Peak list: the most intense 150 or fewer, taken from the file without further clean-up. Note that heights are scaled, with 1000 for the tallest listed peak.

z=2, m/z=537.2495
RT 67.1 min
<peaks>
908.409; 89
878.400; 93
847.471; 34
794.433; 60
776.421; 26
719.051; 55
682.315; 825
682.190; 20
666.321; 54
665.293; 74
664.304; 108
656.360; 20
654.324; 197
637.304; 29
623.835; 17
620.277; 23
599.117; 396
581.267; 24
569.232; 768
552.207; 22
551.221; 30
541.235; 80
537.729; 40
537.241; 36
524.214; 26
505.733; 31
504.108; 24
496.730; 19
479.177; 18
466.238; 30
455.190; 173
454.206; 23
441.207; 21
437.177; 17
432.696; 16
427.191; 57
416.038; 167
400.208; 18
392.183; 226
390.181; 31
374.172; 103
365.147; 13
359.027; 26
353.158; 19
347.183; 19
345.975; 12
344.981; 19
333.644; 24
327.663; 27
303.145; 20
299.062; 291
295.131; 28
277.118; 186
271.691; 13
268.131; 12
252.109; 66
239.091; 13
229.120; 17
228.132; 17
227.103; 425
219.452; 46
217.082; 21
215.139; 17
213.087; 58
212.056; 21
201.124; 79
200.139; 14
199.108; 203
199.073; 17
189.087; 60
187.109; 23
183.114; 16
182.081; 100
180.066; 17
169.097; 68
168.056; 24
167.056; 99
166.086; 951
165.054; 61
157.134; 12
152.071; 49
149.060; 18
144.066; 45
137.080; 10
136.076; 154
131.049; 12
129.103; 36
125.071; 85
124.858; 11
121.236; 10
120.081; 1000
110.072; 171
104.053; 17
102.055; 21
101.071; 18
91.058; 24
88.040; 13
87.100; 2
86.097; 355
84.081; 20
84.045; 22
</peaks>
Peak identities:
120.081 → imm(F)
166.086 → y1+
682.315 → b6+
569.232 → b5+
227.103 → int. PE
86.097 → imm(L/I)
392.183 → y3+
199.108 → int. PE-CO
654.324 → a6+
277.118 → y2-H2O+
455.190 → b4+
110.072 → imm(H)
664.304 → b6-H2O+
374.172 → y3-H2O+
908.409 → b8+
541.235 → a5+
665.293 → b6-NH3+
252.109 → int. HN
189.087 → a2+
427.191 → a4+
390.181 → b7++
551.221 → b5-H2O+
466.238 → int. THNL
295.131 → y2+
454.206 → int. TTHN
552.207 → b5-NH3+
84.045 → imm(E-H2O)
102.055 → imm(E)
217.082 → b2+
353.158 → int. THN
228.132 → int. NL
437.177 → b4-H2O+
199.073 → b2-H2O+
200.139 → int. NL-CO
88.040 → a1+
87.100 → imm(L/I) isotope
Sequences that fit:
1. DTTHNLPEF: 99%
Mods: none | Calculated monoisotopic mass: 1072.4825 Da | Matched intensity: 69% | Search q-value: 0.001 | Protein match: Plexin-B2 (PLXNB2, O15031) | Taxon: Homo sapiens | Residues whose order the peaks leave open: D1-T2, T3-H4

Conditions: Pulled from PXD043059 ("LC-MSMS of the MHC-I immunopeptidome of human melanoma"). The sample material stems from Homo sapiens. Experimental condition: extract: MHC class I immunoprecipitated peptides. Sample preparation did not include digestion with a protease. MS instrument: orbitrap.